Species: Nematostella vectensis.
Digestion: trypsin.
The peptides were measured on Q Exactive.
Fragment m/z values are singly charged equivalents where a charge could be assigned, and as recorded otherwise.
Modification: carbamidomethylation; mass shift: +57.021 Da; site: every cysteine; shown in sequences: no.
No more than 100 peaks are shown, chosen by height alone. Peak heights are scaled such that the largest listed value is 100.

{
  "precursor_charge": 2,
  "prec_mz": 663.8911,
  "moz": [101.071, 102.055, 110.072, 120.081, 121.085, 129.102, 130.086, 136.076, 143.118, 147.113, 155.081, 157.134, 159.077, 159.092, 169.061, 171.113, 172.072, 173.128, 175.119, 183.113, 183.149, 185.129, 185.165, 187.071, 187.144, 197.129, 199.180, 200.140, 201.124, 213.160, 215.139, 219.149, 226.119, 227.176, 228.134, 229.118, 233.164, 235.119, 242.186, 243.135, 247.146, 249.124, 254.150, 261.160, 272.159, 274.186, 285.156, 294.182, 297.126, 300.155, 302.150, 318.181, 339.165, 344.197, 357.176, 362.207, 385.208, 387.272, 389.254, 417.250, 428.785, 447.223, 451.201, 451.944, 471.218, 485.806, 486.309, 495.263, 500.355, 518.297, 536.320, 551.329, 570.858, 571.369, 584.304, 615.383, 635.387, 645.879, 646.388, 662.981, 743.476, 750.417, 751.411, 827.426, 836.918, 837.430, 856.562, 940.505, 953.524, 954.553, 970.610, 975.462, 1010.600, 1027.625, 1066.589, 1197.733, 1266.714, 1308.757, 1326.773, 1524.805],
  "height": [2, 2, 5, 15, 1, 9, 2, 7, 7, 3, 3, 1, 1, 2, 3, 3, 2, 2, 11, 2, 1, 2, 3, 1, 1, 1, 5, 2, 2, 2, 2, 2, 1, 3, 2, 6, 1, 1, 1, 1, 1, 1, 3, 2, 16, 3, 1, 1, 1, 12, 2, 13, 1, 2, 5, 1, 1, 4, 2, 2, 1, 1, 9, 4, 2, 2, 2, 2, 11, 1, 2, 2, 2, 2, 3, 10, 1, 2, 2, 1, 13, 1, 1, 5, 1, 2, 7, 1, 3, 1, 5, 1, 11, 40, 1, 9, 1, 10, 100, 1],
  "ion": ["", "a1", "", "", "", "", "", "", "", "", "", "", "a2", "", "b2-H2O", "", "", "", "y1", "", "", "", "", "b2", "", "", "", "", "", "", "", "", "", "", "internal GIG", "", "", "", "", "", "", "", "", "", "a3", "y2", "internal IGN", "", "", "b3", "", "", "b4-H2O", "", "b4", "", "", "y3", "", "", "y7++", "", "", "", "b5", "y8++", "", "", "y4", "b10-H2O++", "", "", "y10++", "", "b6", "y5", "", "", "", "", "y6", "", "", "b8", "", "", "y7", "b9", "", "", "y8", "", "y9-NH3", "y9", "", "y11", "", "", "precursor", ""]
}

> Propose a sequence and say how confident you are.
1. (ac)-SGIGNLKDILVR (confidence 99%)

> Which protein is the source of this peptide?
Dolichyl-diphosphooligosaccharide--protein glycosyltransferase subunit DAD1 (NEMVEDRAFT_v1g191508, A7SMZ2), residues 2 to 13.